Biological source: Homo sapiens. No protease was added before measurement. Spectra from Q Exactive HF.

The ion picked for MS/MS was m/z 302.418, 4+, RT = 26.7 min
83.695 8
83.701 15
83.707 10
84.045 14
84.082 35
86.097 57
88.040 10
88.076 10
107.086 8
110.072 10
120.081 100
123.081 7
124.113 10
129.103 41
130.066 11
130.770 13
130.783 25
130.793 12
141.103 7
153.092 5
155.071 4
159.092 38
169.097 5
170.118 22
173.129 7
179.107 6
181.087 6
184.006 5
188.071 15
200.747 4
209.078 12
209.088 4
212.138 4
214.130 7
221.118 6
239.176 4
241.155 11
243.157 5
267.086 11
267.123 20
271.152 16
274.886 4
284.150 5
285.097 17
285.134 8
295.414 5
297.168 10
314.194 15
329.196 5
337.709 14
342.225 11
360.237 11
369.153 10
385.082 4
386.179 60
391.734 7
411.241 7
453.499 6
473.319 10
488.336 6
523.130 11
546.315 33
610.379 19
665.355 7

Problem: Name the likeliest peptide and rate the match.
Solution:
- RGGDFKGRKW (almost certain)

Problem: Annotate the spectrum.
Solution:
imm. K-NH3	84.082
imm. D	88.040
imm. F	120.081
imm. W	159.092
b2	214.130
b6^3+	221.118
a3	243.157
b3	271.152
y5-NH3^2+	329.196
y5^2+	337.709
int KGR	342.225
b4-NH3	369.153
b4	386.179
y6^2+	411.241
y4	546.315

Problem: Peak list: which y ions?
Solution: y4, y5 and y6.

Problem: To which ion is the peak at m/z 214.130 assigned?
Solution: The ion at m/z 214.130 is b2, corresponding to the first 2 residues (RG), charge 1+.

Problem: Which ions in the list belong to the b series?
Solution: b2, b3, b4 and b6.